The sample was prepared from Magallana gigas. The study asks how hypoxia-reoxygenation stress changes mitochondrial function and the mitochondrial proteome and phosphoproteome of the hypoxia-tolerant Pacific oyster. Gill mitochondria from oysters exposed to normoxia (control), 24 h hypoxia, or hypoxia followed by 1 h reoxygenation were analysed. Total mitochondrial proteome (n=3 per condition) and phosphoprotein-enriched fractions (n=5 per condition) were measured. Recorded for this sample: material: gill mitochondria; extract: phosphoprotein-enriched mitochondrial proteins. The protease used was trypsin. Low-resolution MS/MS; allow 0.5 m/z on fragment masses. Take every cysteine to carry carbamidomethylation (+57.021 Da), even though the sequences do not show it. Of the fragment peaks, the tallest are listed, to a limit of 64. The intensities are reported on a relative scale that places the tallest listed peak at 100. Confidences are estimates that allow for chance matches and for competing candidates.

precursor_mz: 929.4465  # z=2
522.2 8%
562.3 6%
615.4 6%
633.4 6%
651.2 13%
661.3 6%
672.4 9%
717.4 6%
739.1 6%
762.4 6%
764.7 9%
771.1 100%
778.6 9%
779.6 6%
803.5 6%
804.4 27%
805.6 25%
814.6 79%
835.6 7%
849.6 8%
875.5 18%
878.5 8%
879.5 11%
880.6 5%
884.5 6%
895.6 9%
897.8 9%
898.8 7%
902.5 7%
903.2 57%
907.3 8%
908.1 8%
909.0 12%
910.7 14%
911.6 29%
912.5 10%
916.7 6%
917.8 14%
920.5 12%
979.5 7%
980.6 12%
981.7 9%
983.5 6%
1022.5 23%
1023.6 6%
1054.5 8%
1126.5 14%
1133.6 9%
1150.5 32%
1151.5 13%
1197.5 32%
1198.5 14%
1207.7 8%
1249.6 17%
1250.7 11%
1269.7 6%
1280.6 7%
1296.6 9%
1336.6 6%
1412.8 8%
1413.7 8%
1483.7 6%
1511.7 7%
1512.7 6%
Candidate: STGEAYVQFASQEIAEK
Assignment confidence: 0.99
Modifications: none
Molecular formula: C81H124N20O30
Calculated monoisotopic mass: 1856.8792 Da
Backbone bonds with an ion: 10 of 16
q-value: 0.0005
Measured neutral mass: 1856.878 Da
Stretches of unproven order: S1-T2, G3-A5, E13-I14, A15-K17
Labelled peaks:
522.2 8% "unassigned"
562.3 6% "unassigned"
615.4 6% "unassigned"
633.4 6% "unassigned"
651.2 13% "unassigned"
661.3 6% "unassigned"
672.4 9% "unassigned"
717.4 6% "y6"
739.1 6% "unassigned"
762.4 6% "unassigned"
764.7 9% "unassigned"
771.1 100% "unassigned"
778.6 9% "unassigned"
779.6 6% "unassigned"
803.5 6% "unassigned"
804.4 27% "y7"
805.6 25% "unassigned"
814.6 79% "unassigned"
835.6 7% "y15++"
849.6 8% "unassigned"
875.5 18% "y8"
878.5 8% "unassigned"
879.5 11% "unassigned"
880.6 5% "unassigned"
884.5 6% "unassigned"
895.6 9% "unassigned"
897.8 9% "unassigned"
898.8 7% "unassigned"
902.5 7% "unassigned"
903.2 57% "unassigned"
907.3 8% "unassigned"
908.1 8% "unassigned"
909.0 12% "unassigned"
910.7 14% "unassigned"
911.6 29% "unassigned"
912.5 10% "unassigned"
916.7 6% "unassigned"
917.8 14% "unassigned"
920.5 12% "p-H2O++"
979.5 7% "unassigned"
980.6 12% "unassigned"
981.7 9% "unassigned"
983.5 6% "b9"
1022.5 23% "y9"
1023.6 6% "y9 13C"
1054.5 8% "b10"
1126.5 14% "unassigned"
1133.6 9% "y10-NH3"
1150.5 32% "y10"
1151.5 13% "y10 13C"
1197.5 32% "unassigned"
1198.5 14% "unassigned"
1207.7 8% "unassigned"
1249.6 17% "y11"
1250.7 11% "y11 13C"
1269.7 6% "b12"
1280.6 7% "unassigned"
1296.6 9% "unassigned"
1336.6 6% "unassigned"
1412.8 8% "y12"
1413.7 8% "y12 13C"
1483.7 6% "unassigned"
1511.7 7% "b14"
1512.7 6% "b14 13C"